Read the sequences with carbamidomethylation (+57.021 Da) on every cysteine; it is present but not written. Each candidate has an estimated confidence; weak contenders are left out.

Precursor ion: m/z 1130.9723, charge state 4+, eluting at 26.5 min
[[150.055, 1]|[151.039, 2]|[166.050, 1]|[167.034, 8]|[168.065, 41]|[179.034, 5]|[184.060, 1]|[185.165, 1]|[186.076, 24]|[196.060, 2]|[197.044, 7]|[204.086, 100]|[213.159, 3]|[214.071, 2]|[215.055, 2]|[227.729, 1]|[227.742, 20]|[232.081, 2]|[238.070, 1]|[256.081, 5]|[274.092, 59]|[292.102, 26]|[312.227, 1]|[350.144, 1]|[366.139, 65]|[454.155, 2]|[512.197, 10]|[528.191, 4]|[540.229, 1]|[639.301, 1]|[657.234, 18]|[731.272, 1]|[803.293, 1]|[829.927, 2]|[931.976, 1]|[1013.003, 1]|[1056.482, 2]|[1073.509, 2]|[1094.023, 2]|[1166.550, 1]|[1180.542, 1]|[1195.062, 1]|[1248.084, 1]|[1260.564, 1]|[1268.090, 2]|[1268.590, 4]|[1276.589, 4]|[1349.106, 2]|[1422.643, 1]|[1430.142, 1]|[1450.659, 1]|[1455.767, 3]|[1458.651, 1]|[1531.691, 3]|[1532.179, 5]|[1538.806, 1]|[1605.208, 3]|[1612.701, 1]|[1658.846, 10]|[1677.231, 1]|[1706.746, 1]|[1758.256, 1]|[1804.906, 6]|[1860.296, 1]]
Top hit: VLVAPPSEEANTTK carrying about 3065 Da of N-glycan of unsettled composition [very likely, 90%]
Neutral mass: 4519.860 Da
Marked peaks:
[[150.055, 1] "?"|[151.039, 2] "?"|[166.050, 1] "?"|[167.034, 8] "?"|[168.065, 41] "HexNAc-2H2O"|[179.034, 5] "?"|[184.060, 1] "?"|[185.165, 1] "a2"|[186.076, 24] "HexNAc-H2O"|[196.060, 2] "?"|[197.044, 7] "?"|[204.086, 100] "HexNAc"|[213.159, 3] "b2"|[214.071, 2] "?"|[215.055, 2] "?"|[227.729, 1] "?"|[227.742, 20] "?"|[232.081, 2] "?"|[238.070, 1] "?"|[256.081, 5] "?"|[274.092, 59] "NeuAc-H2O"|[292.102, 26] "NeuAc"|[312.227, 1] "b3"|[350.144, 1] "?"|[366.139, 65] "HexHexNAc"|[454.155, 2] "?"|[512.197, 10] "HexHexNAcFuc"|[528.191, 4] "Hex2HexNAc"|[540.229, 1] "internal PPSEE"|[639.301, 1] "?"|[657.234, 18] "HexHexNAcNeuAc"|[731.272, 1] "?"|[803.293, 1] "?"|[829.927, 2] "Y1++"|[931.976, 1] "?"|[1013.003, 1] "?"|[1056.482, 2] "y10-NH3"|[1073.509, 2] "y10"|[1094.023, 2] "?"|[1166.550, 1] "?"|[1180.542, 1] "?"|[1195.062, 1] "?"|[1248.084, 1] "?"|[1260.564, 1] "?"|[1268.090, 2] "?"|[1268.590, 4] "?"|[1276.589, 4] "?"|[1349.106, 2] "?"|[1422.643, 1] "?"|[1430.142, 1] "?"|[1450.659, 1] "?"|[1455.767, 3] "Y0"|[1458.651, 1] "?"|[1531.691, 3] "?"|[1532.179, 5] "?"|[1538.806, 1] "?"|[1605.208, 3] "?"|[1612.701, 1] "?"|[1658.846, 10] "Y1"|[1677.231, 1] "?"|[1706.746, 1] "?"|[1758.256, 1] "?"|[1804.906, 6] "Y1+Fuc"|[1860.296, 1] "?"]

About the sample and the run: The proteins underwent trypsin digestion. Fragmented by HCD.